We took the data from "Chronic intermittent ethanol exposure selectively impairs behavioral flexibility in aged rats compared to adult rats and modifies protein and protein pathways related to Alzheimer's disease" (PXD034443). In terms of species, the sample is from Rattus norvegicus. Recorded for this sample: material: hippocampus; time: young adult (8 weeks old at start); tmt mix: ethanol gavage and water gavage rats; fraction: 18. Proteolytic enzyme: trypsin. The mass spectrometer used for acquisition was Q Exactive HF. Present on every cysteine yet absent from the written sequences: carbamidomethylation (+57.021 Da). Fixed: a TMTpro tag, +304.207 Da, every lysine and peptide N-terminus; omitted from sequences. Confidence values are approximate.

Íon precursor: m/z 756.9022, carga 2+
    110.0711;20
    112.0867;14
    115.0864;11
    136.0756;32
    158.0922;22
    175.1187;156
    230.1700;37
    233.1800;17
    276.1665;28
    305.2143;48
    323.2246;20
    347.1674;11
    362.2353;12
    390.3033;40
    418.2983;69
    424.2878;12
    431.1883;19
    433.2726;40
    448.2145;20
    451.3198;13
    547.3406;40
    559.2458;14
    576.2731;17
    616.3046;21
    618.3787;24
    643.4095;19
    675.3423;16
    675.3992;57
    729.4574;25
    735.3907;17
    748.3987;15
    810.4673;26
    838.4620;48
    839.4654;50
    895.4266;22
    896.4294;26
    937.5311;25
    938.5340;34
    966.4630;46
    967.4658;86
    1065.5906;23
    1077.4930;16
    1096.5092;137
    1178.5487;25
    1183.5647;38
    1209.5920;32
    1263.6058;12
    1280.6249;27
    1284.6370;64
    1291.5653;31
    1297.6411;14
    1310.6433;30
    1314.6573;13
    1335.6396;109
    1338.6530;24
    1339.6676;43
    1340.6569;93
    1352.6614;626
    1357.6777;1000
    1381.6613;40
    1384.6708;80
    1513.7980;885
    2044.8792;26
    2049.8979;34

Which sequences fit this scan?
IEAGYVQTGDR
Match probability: 0.99

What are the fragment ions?
112.0867: immonium R-NH3; 136.0756: immonium Y; 158.0922: y(1)-NH3; 175.1187: y(1); 305.2143: intact tag; 347.1674: y(3); 390.3033: a(1); 418.2983: b(1); 431.1883: y(4)-NH3; 448.2145: y(4); 547.3406: b(2); 559.2458: y(5)-NH3; 576.2731: y(5); 618.3787: b(3); 675.3423: y(6); 675.3992: b(4); 810.4673: a(5); 838.4620: b(5); 839.4654: b(5) 13C; 895.4266: y(8); 937.5311: b(6); 966.4630: y(9); 1065.5906: b(7); 1077.4930: y(10)-H2O